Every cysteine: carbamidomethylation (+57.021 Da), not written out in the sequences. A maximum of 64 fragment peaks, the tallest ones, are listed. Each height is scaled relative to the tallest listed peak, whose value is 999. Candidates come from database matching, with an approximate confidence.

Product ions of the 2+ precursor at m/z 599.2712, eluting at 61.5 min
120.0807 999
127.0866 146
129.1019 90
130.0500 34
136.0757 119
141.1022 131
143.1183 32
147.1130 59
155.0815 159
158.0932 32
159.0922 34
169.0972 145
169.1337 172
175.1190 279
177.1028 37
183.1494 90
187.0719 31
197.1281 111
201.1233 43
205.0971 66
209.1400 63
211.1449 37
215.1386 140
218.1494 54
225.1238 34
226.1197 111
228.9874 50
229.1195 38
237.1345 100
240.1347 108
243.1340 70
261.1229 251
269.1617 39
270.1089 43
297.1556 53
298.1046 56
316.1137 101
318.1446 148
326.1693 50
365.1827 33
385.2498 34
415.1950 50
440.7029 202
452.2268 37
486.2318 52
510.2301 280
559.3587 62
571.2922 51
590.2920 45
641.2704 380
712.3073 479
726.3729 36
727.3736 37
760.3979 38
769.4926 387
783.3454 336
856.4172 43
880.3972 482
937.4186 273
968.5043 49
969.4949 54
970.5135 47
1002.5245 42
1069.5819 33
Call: [Acetyl]-AFGPAAMGYDR (prob. 0.99)
Modified residues: acetylation on the N-terminus
Elemental formula: C53H76N14O16S
Share of listed intensity explained: 67%
Backbone bonds with an ion: 7 of 10
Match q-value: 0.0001
Precursor neutral mass: 1196.528 Da
Stretches of unproven order: A1-F2, G8-D10
Explained peaks: 120.0807 immonium F, 127.0866 internal GP-CO, 136.0757 immonium Y, 141.1022 internal PA-CO, 155.0815 internal GP, 158.0932 y1-NH3, 169.0972 internal PA, 175.1190 y1, 177.1028 internal FG-CO, 205.0971 internal FG, 226.1197 internal GPA, 240.1347 internal PAA, 261.1229 b2, 297.1556 internal GPAA, 318.1446 b3, 415.1950 b4, 440.7029 y8++, 486.2318 b5, 510.2301 y4, 641.2704 y5, 712.3073 y6, 783.3454 y7, 880.3972 y8, 937.4186 y9

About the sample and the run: Conditions of this sample: organism: Metallosphaera javensis; material: whole cells; treatment: none (host monoculture). The protein sample was treated with trypsin for digestion. For these measurements the instrument was Orbitrap Exploris 480 and fragmentation was done by HCD.